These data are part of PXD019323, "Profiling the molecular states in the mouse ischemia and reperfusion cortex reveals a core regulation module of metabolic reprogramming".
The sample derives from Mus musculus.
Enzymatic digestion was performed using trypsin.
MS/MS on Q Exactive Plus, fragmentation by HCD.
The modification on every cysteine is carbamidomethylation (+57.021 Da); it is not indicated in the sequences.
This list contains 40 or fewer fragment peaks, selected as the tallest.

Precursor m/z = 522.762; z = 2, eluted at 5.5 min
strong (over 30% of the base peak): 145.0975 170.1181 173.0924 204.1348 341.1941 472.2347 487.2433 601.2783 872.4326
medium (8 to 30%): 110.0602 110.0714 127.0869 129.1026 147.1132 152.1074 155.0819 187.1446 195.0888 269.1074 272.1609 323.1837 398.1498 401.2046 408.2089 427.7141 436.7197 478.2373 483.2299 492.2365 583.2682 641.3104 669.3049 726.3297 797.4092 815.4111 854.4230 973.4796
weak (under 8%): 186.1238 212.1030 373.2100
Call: ATGK[hydroxyisobutyryl]EMHGK - 0.90
Mods: hydroxyisobutyrylation on K4; Monoisotopic mass: 1043.5070 Da; Cleavages seen: 8 of 8; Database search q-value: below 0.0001; From protein: Tubulin polymerization-promoting protein (Tppp, Q7TQD2); Protein positions: 65-73; Species: Mus musculus; Precursor neutral mass: 1043.509 Da
Explained peaks:
872.4326: y7
341.1941: y3
601.2783: y5
145.0975: a2
204.1348: y2
472.2347: y4
173.0924: b2
487.2433: y8^2
436.7197: y7^2
815.4111: y6
110.0714: imm(H)
583.2682: y5-H2O
854.4230: y7-H2O
478.2373: y8-H2O^2
408.2089: y6^2
129.1026: y1-H2O
401.2046: internal GK[hydroxyisobutyryl]E
155.0819: b2-H2O
269.1074: internal MH
272.1609: internal GK[hydroxyisobutyryl]
398.1498: internal EMH
973.4796: y8
427.7141: y7-H2O^2
195.0888: internal HG
323.1837: y3-H2O
147.1132: y1
186.1238: y2-H2O
212.1030: b3-H2O
373.2100: internal TGK[hydroxyisobutyryl]